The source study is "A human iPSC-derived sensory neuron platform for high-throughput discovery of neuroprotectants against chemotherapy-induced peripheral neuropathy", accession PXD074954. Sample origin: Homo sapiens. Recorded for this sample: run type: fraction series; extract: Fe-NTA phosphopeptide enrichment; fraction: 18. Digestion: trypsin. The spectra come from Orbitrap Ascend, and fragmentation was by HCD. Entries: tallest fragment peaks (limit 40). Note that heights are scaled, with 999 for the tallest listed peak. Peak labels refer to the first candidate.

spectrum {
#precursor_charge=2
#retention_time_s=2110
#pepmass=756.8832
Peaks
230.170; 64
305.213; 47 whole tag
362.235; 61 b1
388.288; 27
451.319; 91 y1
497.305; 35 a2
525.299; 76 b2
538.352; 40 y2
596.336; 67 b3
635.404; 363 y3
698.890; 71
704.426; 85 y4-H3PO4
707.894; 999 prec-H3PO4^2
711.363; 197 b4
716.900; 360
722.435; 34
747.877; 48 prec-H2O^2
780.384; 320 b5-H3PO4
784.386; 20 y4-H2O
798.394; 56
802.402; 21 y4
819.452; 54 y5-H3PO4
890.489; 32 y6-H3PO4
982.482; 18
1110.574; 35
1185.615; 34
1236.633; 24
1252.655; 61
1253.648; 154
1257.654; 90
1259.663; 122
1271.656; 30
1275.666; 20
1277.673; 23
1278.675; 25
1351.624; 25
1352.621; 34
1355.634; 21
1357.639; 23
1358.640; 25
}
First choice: [TMTpro]-GYADS[Phospho]PSK[TMTpro] (confident, 99%)
Modified residues: a TMTpro tag on the N-terminus, phosphorylation on S5 and a TMTpro tag on K8 | Share of listed intensity explained: 65% | Protein: Adenylyl cyclase-associated protein 1 (CAP1, Q01518) | Residues: 30-37 | Taxon: Homo sapiens | Observed mass: 1511.752 Da | Order taken from the database: none